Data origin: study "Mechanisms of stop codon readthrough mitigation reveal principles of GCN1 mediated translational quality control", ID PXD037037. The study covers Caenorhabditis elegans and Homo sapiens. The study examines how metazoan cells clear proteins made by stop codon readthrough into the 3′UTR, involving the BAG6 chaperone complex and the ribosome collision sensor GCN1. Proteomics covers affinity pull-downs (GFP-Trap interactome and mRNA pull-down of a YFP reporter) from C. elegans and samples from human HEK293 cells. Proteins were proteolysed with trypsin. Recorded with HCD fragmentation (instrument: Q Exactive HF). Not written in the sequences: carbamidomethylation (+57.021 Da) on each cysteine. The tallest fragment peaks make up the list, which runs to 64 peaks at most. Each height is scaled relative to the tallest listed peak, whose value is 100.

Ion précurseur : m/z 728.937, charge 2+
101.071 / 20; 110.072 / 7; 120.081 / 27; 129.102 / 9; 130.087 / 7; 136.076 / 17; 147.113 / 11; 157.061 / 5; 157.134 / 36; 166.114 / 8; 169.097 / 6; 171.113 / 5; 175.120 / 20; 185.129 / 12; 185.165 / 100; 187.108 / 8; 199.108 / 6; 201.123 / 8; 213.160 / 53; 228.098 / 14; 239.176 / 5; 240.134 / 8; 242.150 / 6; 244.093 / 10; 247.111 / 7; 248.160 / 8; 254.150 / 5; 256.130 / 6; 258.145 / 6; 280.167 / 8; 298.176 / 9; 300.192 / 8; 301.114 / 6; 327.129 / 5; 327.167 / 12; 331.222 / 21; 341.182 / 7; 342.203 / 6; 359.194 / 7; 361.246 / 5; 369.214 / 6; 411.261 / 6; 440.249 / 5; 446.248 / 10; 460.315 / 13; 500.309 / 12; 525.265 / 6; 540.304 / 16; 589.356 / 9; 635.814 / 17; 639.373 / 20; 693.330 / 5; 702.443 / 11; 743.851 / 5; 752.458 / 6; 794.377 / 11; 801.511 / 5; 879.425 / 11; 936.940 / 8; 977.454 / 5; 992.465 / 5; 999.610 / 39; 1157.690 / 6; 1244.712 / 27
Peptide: IVSSAPTVLEVITK
ID confidence: 99%
Competing matches: nothing close
Mods: none
Molecular formula: C66H117N15O21
Peak labels: [(185.17, "a2"), (213.16, "b2"), (999.61, "y9"), (1244.71, "y12"), (639.37, "int PTVLEV"), (540.30, "int PTVLE"), (460.32, "y4"), (500.31, "y9^2"), (147.11, "y1"), (702.44, "y6"), (589.36, "y5"), (129.10, "y1-18"), (298.18, "int PTV"), (280.17, "int PTV-18"), (300.19, "b3"), (248.16, "y2"), (187.11, "int VS"), (201.12, "int TV"), (130.09, "y1-17"), (199.11, "int PT"), (411.26, "int PTVL"), (369.21, "b4-18"), (256.13, "int SAP"), (1157.69, "y11"), (342.20, "int VLE"), (169.10, "int AP"), (361.25, "y3"), (171.11, "int PT-28"), (440.25, "b5-18"), (801.51, "y7")]